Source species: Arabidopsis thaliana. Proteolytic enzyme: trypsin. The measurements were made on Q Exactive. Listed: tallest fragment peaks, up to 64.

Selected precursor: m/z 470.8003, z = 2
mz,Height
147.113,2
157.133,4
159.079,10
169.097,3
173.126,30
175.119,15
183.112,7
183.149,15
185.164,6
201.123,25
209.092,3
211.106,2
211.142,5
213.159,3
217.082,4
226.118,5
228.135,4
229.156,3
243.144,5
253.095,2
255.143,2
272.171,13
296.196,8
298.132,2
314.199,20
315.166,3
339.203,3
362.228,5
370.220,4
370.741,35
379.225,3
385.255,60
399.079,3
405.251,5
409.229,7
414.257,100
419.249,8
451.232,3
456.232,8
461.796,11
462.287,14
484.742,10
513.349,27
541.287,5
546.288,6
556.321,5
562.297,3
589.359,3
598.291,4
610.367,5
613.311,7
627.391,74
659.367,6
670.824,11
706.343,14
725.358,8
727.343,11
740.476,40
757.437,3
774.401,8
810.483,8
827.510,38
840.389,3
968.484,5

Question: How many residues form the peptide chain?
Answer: It has 8 residues.

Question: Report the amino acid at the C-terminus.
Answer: Arginine, written R.

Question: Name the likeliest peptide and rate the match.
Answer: LSLNKPLR (confidence 0.99)

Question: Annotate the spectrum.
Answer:
| m/z | ion |
|---|---|
| 173.126 | a2 |
| 175.119 | y1 |
| 183.112 | b2-H2O |
| 183.149 | PL-CO internal |
| 201.123 | b2 |
| 211.142 | PL internal |
| 228.135 | LN internal |
| 243.144 | NK internal |
| 296.196 | b3-H2O |
| 314.199 | y5^2 |
| 315.166 | SLN internal |
| 362.228 | y6-NH3^2 |
| 370.741 | y6^2 |
| 385.255 | y3 |
| 405.251 | y7-H2O^2 |
| 414.257 | y7^2 |
| 461.796 | p-H2O^2 |
| 462.287 | p-NH3^2 |
| 513.349 | y4 |
| 610.367 | y5-NH3 |
| 627.391 | y5 |
| 740.476 | y6 |
| 810.483 | y7-NH3 |
| 827.510 | y7 |